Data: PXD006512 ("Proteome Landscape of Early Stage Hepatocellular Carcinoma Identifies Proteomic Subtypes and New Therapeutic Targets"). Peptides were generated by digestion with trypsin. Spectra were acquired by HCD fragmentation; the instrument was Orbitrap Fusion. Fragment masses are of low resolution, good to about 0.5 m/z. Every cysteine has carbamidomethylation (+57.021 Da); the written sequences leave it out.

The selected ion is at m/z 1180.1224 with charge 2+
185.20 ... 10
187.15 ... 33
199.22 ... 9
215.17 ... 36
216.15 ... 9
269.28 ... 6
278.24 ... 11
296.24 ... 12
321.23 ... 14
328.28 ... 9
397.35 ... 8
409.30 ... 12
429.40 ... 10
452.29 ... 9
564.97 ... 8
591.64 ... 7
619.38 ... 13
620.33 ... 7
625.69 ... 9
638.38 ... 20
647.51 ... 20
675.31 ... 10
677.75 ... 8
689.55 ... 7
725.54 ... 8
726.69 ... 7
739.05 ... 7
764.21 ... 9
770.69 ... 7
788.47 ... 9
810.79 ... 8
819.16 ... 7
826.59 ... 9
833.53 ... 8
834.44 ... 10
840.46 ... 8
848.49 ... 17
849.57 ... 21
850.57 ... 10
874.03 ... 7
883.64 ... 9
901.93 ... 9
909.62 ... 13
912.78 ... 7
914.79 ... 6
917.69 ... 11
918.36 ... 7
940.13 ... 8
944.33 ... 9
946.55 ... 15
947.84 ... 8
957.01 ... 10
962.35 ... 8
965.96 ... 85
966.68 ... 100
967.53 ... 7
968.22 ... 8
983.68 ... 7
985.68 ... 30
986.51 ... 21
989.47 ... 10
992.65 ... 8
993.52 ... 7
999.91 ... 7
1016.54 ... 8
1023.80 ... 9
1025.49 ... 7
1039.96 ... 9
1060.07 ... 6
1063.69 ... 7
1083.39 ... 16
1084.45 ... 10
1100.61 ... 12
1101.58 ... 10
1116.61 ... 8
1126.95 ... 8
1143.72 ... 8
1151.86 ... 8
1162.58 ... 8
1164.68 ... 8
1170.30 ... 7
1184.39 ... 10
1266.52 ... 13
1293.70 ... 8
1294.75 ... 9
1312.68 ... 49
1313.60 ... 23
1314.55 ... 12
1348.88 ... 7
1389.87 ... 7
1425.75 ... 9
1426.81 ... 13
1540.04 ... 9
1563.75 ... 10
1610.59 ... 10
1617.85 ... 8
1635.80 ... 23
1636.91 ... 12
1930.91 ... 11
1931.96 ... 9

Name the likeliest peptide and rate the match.
1. TIITPPTPIIPDDHPLWMSSK, 99%

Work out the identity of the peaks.
187.15 a(2) | 215.17 b(2) | 321.23 y(3) | 328.28 b(3) | 429.40 b(4) | 452.29 y(4) | 638.38 y(5) | 848.49 y(7) | 917.69 y(16)++ | 965.96 y(17)++ | 985.68 y(8) | 986.51 y(8) iso1 | 1016.54 y(18)++ | 1063.69 b(19)++ | 1100.61 y(9) | 1101.58 y(9) iso1 | 1312.68 y(11) | 1313.60 y(11) iso1 | 1425.75 y(12) | 1617.85 y(14)-H2O | 1635.80 y(14) | 1636.91 y(14) iso1 | 1930.91 y(17) | 1931.96 y(17) iso1

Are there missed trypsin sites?
No, none.

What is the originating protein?
Glycine amidinotransferase, mitochondrial (GATM, P50440), residues 336 to 356.